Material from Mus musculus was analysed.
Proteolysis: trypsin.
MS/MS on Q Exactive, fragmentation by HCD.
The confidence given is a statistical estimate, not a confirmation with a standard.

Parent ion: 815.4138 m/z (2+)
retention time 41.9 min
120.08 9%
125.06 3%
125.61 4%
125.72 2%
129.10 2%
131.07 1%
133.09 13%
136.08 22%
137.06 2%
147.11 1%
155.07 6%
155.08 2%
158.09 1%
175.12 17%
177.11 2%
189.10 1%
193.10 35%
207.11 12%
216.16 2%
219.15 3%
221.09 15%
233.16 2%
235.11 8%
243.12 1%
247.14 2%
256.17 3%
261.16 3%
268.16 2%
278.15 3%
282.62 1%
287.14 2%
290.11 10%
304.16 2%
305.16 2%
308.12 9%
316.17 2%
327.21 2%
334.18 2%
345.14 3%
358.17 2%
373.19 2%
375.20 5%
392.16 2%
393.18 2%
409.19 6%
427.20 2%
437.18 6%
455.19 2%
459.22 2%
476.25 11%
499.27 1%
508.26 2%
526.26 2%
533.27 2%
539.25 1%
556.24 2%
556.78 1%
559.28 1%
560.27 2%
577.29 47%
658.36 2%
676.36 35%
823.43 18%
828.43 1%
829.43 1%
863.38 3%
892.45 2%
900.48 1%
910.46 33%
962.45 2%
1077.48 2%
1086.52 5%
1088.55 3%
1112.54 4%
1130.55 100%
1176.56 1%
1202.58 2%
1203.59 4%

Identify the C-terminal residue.
It is arginine (R).

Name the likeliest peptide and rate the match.
LTERGYSFVTTAER
Posterior probability: 99%
Alternative assignments: none close

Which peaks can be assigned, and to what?
1130.55 is y10; 577.29 is y5; 676.36 is y6; 193.10 is internal GY-CO; 910.46 is y8; 136.08 is Y immonium; 823.43 is y7; 175.12 is y1; 221.09 is internal GY; 207.11 is internal SF-CO; 476.25 is y4; 290.11 is internal GYS-H2O; 120.08 is F immonium; 308.12 is internal GYS; 235.11 is internal SF; 375.20 is y3; 1112.54 is y10-H2O; 219.15 is internal FV-CO; 304.16 is y2; 459.22 is y4-NH3; 560.27 is y5-NH3; 358.17 is y3-NH3; 658.36 is y6-H2O; 892.45 is y8-H2O; 334.18 is internal SFV; 316.17 is internal SFV-H2O; 455.19 is internal GYSF; 287.14 is y2-NH3; 247.14 is internal FV; 559.28 is y5-H2O; 158.09 is y1-NH3; 556.78 is y10-H2O(2+)

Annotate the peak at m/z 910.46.
mz=910.46; ion=y8; description=the last 8 residues (SFVTTAER), charge 1+

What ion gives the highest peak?
m/z 1130.55 is identified as y10, representing the last 10 residues (GYSFVTTAER), charge 1+.